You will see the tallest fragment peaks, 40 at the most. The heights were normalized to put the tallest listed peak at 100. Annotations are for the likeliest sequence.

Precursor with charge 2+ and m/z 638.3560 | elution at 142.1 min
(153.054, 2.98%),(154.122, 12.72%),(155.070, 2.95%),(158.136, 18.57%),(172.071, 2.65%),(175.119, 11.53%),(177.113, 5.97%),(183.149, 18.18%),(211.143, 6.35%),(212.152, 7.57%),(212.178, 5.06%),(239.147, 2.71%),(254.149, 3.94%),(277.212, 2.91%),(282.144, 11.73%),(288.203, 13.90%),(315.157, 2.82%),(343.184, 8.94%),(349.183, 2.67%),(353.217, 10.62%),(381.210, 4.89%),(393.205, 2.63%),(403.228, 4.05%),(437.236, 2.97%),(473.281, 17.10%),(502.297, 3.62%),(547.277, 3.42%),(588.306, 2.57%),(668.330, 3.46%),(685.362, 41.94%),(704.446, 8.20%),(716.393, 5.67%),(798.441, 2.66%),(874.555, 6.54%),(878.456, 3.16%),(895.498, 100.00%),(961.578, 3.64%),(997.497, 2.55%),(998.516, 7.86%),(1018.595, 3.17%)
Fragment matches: 175.119: y1, 473.281: y4, 588.306: y5, 685.362: y6, 343.184: y6^2, 798.441: y7, 895.498: y8, 282.144: b3, 381.210: b4, 668.330: y6-NH3, 254.149: a3, 353.217: a4, 183.149: internal-PL-CO, 211.143: internal-PL
Candidate: [-17.0265]-QVAVPLPDIQGR
Reliability: confident
Theoretical neutral mass: 1274.6983 Da; Error: -0.7 ppm; Intensity explained: 63%; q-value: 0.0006; Organism: Chlamydomonas reinhardtii; Order not fixed by the main ion series: Q1-A3, I9-G11

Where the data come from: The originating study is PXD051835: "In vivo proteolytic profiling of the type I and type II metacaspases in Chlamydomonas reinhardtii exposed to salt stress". The analysed material came from Chlamydomonas reinhardtii. The sample: material: cells; extract: N-terminal peptides enriched by strong cation exchange; mix: wild type (light label) and metacaspase mutant (heavy label). Protease for the digest: trypsin. Instrument and fragmentation method: Q Exactive HF, HCD.